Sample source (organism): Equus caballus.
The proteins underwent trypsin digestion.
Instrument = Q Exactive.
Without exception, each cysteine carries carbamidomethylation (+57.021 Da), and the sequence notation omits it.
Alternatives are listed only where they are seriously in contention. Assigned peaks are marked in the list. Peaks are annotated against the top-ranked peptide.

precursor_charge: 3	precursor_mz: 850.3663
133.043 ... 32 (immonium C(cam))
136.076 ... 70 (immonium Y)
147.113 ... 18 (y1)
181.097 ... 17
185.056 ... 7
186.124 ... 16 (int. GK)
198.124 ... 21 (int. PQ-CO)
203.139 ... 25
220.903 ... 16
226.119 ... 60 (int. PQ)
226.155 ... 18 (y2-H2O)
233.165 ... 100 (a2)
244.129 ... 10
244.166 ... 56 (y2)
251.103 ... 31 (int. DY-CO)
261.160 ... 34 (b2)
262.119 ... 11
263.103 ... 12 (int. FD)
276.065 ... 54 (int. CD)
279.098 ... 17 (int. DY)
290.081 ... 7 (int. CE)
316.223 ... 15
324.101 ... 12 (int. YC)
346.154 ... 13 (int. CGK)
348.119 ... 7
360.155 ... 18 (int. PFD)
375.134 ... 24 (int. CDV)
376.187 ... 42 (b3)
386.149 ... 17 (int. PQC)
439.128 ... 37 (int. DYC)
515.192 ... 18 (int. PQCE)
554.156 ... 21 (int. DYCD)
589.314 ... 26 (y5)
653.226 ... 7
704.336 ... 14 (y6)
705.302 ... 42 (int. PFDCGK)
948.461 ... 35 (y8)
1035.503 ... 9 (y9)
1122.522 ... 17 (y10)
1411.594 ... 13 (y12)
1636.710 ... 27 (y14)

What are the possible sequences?
LFDYCDVPQCESSPFDCGKPK, probability 99%

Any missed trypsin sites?
No missed sites.